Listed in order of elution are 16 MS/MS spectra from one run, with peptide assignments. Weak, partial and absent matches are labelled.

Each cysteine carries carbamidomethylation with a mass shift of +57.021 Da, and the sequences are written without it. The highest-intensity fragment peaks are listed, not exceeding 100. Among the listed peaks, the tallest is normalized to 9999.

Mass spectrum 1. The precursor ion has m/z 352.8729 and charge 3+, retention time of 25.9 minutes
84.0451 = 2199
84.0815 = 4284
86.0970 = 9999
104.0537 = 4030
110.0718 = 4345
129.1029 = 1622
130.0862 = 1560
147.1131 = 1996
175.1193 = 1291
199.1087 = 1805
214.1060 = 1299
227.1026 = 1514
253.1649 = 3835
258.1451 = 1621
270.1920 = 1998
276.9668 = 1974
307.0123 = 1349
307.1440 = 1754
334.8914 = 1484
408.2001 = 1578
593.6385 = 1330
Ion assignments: none
ID: no peptide assigned

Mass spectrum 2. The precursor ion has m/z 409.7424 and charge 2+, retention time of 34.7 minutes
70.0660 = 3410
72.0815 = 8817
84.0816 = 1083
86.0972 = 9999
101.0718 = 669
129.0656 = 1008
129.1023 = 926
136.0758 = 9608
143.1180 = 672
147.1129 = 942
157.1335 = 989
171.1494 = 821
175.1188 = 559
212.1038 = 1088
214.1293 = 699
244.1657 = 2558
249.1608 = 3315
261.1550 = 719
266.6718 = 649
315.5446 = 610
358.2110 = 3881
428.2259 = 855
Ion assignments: none
ID: no confident match

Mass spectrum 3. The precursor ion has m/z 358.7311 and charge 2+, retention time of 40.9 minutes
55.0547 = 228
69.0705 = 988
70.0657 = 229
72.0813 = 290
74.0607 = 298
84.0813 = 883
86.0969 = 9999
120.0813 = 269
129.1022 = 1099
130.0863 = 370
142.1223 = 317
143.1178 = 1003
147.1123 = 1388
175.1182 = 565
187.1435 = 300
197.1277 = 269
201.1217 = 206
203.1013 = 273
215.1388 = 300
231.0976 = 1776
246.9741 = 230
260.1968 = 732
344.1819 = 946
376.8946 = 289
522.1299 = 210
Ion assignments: none
ID: unassigned

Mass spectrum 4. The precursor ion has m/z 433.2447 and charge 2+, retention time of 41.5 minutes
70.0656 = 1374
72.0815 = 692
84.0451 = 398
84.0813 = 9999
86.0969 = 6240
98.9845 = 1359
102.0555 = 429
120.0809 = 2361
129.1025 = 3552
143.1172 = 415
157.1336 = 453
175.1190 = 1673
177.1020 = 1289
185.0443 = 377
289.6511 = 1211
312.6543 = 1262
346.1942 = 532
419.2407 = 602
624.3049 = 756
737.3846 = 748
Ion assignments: none
ID: no reliable match

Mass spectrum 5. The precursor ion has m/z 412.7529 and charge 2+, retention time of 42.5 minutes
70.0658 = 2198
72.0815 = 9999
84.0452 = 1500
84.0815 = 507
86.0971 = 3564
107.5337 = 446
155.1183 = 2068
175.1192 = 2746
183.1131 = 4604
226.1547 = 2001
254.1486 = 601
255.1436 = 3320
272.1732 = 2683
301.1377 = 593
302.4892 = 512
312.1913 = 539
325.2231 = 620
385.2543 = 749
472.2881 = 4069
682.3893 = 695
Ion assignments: 70.0658 -> P immonium; 86.0971 -> L/I immonium; 175.1192 -> y1; 255.1436 -> y2-17; 272.1732 -> y2; 385.2543 -> y3
ID: LATPGLPR
Est. probability: 50%

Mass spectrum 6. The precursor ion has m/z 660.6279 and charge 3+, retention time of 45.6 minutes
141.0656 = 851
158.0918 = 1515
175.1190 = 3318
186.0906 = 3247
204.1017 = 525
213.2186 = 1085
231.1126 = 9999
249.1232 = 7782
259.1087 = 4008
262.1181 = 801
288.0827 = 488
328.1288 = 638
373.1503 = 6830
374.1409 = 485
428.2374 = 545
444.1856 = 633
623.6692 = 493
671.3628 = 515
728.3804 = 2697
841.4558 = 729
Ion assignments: none
ID: no peptide assigned

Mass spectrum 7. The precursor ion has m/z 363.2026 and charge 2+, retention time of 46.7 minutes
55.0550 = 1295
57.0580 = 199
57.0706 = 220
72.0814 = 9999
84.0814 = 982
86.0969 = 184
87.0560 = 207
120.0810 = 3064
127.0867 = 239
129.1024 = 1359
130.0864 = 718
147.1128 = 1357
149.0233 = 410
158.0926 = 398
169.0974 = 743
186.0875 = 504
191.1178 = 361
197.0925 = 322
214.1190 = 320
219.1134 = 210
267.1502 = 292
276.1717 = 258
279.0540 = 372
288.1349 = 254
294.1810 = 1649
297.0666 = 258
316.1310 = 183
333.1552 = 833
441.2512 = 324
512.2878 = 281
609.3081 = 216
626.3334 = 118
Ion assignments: none
ID: no reliable match

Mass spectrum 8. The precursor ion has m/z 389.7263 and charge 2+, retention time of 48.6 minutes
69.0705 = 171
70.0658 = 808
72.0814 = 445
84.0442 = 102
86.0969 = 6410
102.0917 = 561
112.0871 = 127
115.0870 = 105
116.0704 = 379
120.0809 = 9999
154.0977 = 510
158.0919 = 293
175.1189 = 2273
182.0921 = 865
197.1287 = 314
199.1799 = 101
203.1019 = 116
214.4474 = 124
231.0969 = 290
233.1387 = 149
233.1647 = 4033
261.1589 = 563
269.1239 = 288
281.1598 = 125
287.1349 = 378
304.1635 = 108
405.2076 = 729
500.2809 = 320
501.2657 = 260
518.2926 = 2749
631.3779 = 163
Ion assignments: none
ID: none found

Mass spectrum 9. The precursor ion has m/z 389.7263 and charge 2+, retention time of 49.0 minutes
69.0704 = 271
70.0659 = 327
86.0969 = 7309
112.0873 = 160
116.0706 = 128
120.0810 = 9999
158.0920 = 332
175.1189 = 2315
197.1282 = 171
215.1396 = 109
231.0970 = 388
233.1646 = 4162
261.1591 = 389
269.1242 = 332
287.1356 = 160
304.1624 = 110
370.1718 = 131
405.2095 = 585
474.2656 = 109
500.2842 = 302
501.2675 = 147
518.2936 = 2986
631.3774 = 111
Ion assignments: none
ID: unidentified

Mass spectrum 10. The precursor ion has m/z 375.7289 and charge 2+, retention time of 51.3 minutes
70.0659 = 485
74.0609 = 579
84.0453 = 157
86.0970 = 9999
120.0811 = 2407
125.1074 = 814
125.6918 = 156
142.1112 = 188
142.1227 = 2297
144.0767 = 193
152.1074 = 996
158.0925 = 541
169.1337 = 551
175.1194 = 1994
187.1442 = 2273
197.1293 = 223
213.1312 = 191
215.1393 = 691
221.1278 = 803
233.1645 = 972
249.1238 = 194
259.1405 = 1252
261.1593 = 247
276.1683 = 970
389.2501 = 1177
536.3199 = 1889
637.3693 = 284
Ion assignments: none
ID: unknown

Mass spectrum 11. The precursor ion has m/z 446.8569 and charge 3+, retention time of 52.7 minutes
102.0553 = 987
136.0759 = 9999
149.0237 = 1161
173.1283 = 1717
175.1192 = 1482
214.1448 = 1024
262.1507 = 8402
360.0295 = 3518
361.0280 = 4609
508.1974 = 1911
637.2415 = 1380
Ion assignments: 102.0553 -> E immonium; 175.1192 -> y1
ID: TEDDHQPEDPR
Est. probability: 35%

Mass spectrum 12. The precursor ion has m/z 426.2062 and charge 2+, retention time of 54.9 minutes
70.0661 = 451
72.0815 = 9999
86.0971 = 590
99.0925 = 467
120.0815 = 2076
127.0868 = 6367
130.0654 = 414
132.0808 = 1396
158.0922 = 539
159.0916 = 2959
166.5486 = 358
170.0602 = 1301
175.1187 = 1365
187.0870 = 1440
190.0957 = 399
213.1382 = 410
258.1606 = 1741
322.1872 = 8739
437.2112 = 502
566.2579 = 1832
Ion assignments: none
ID: unidentified

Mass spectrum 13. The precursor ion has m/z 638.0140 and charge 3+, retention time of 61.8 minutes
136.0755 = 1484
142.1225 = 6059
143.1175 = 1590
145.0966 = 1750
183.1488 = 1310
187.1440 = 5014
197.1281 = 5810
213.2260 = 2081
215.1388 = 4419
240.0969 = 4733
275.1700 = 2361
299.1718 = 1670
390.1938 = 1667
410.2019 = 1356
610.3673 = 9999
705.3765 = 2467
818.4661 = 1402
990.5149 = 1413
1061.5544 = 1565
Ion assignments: none
ID: no confident match
Several fragments fit a peptide of similar m/z: ITAGDLTLTDGAK, charge 2, m/z 638.34; its peaks: 215.1388 -> b2; 275.1700 -> y3; 705.3765 -> y7; 818.4661 -> y8; 990.5149 -> y10; 1061.5544 -> y11

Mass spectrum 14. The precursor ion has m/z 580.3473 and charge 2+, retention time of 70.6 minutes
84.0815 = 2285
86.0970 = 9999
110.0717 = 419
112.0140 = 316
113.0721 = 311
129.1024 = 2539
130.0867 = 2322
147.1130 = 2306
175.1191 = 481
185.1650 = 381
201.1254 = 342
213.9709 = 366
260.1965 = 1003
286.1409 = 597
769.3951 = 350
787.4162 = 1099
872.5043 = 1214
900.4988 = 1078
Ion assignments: 84.0815 -> K-17 immonium; 86.0970 -> L/I immonium; 129.1024 -> y1-18; 130.0867 -> y1-17; 147.1130 -> y1; 201.1254 -> int. LS; 260.1965 -> y2; 769.3951 -> b7-18; 787.4162 -> b7; 872.5043 -> a8; 900.4988 -> b8
ID: GREIMLSLLK
Est. probability: 85%
Precursor error: +0.5 ppm; Matched intensity: 90%

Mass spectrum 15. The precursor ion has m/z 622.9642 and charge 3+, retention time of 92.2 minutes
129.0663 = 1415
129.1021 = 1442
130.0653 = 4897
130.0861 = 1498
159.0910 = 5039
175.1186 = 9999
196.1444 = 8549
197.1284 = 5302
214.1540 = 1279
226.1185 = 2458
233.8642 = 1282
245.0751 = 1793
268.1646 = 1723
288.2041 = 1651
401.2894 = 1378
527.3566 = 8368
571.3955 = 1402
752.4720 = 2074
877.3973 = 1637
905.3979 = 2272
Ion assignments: none
ID: none found

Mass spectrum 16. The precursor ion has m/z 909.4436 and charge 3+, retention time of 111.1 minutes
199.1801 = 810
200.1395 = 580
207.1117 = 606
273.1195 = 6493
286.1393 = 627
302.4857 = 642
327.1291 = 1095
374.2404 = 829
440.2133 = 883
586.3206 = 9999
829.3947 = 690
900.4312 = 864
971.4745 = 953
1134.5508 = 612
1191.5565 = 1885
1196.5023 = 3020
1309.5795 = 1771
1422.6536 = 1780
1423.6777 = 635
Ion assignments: none
ID: unidentified

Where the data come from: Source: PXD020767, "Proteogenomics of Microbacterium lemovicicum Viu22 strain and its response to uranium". Biological source: Microbacterium sp. LEw-1055. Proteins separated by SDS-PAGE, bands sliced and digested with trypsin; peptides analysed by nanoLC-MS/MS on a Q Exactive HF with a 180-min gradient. Sample conditions: strain: Viu22. Digested with trypsin. The experiment used Q Exactive HF as its mass spectrometer.